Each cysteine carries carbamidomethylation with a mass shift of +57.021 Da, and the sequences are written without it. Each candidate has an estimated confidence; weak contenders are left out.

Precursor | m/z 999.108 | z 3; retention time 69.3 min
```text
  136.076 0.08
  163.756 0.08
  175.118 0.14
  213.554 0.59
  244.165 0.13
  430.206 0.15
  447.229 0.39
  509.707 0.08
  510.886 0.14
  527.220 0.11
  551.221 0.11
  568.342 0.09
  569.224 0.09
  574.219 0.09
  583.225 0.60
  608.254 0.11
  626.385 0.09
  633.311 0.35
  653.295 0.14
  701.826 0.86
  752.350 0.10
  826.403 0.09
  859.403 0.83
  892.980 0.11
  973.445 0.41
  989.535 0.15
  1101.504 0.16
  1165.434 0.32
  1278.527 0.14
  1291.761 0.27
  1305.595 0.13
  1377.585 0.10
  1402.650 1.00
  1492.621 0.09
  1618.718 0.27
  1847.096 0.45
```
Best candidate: SSQHSLCSMM[+15.9949]IVDTPGFQNPEWGGSAR
Probability: 0.65
Other contenders: SSQHSLCSM[+15.9949]MIVDTPGFQNPEWGGSAR 0.30
The fragments leave the site open.
Protein: Unconventional myosin-XVIIIa (Myo18a, Q9JMH9)
Residues: 775-801
Protein's organism: Mus musculus
Measured neutral mass: 2994.302 Da
Identified fragments for the leading candidate: y1+ 175.118, y8++ 430.206, y5+ 447.229, b9++ 509.707, b5+ 527.220, b10-H2O++ 574.219, b10++ 583.225, y6+ 633.311, y12++ 653.295, y13++ 701.826, y14++ 752.350, y8+ 859.403, y9+ 973.445, y10+ 1101.504, b10+ 1165.434, b11+ 1278.527, y12+ 1305.595, b12+ 1377.585, y13+ 1402.650, b13+ 1492.621, y15+ 1618.718

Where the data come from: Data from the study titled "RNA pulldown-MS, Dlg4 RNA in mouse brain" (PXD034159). The sample was obtained from Mus musculus. Recorded for this sample: material: brain lysate; extract: RNA pulldown eluate (biotin elution). Enzyme: trypsin. Source instrument: Q Exactive HF.